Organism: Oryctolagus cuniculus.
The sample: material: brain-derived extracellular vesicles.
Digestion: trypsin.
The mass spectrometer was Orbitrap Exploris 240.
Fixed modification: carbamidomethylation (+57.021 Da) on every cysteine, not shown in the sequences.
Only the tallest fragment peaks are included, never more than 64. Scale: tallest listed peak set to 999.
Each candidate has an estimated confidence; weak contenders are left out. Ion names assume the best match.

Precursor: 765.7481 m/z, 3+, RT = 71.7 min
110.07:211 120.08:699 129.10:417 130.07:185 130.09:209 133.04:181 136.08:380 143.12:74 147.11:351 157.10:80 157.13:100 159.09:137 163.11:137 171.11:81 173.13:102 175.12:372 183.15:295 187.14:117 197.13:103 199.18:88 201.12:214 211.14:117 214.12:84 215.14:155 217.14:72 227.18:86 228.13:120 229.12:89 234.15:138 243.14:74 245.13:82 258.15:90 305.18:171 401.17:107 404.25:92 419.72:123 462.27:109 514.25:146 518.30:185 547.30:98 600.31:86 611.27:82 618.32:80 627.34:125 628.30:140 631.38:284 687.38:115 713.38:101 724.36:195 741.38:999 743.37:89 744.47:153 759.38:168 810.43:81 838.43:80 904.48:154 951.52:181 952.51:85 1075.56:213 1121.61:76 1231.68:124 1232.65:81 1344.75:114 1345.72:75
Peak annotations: y1-H2O at 129.10, y1-NH3 at 130.09, immonium C(cam) at 133.04, LG-CO internal at 143.12, y1 at 147.11, GV internal at 157.10, LG internal at 171.11, a2 at 183.15, IL-CO internal at 199.18, DL-CO internal at 201.12, b2 at 211.14, NV internal at 214.12, IL internal at 227.18, LN internal at 228.13, DL internal at 229.12, y2 at 234.15, VAS internal at 258.15, y3 at 305.18, PTSD internal at 401.17, y4 at 404.25, b5 at 514.25, y5 at 518.30, b6 at 627.34, y6 at 631.38, a7 at 713.38, b7-NH3 at 724.36, b7 at 741.38, y7 at 744.47, b8 at 838.43, y8 at 904.48, b9 at 951.52, y10 at 1075.56, b11 at 1121.61
What it could be:
#1 LPTSDLNPILGVGNCILNVASK: 0.99
Calculated monoisotopic mass: 2294.2304 Da | Mass error: -3.5 ppm | Explained intensity: 57% | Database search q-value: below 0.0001 | Measured neutral mass: 2294.222 Da | Order taken from the database: L1-P2, T3-D5, L10-G11, G13-N14